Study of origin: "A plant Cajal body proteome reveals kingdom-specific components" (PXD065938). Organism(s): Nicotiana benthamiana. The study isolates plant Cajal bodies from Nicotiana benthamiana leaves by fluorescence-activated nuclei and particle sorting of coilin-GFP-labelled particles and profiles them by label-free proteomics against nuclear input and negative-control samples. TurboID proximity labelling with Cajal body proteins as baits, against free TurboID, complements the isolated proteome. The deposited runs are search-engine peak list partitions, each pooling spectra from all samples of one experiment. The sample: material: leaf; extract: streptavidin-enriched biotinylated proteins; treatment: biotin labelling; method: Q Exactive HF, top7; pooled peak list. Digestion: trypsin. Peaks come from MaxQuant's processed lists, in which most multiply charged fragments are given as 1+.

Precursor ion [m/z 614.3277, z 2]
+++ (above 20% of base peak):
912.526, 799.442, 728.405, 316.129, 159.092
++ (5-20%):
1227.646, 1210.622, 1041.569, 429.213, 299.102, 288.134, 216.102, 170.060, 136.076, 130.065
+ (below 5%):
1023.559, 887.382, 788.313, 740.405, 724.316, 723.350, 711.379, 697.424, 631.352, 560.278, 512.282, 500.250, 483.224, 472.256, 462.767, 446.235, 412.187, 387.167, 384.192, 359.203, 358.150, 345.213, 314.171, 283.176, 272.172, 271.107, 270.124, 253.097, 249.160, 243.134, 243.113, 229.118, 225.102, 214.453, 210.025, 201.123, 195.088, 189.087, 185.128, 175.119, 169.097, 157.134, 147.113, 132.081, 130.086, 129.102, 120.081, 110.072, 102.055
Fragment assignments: y1 +R = 175.119, y2 +P = 272.172, y3 +S = 359.203, y4 +S = 446.235, y5 +K[Carbamidomethyl] = 631.352, y6 +P = 728.405, y7 +A = 799.442, y8 +L = 912.526, y9 +E = 1041.569, b2 +WE = 316.129, b3 +L = 429.213, b4 +A = 500.250, y6-NH3 = 711.379, y9-H2O = 1023.559, y9-H2O²⁺ = 512.282, a2 = 288.134, a4 = 472.256, prec = 1227.646, int LA-CO = 157.134, int AP = 169.097, int LA = 185.128, int EL = 243.134, int PK[Carbamidomethyl] = 283.176, int ELA = 314.171, imm E = 102.055, imm W = 159.092
Likeliest peptide: WELAPK[Carbamidomethyl]SSPR
Assignment confidence: 0.90
Chemical formula: C55H86N16O16
Calculated monoisotopic mass: 1226.6408 Da
Error: +0.1 ppm
Bonds covered: 9 of 9
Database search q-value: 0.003
Precursor neutral mass: 1226.641 Da
Stretches of unproven order: none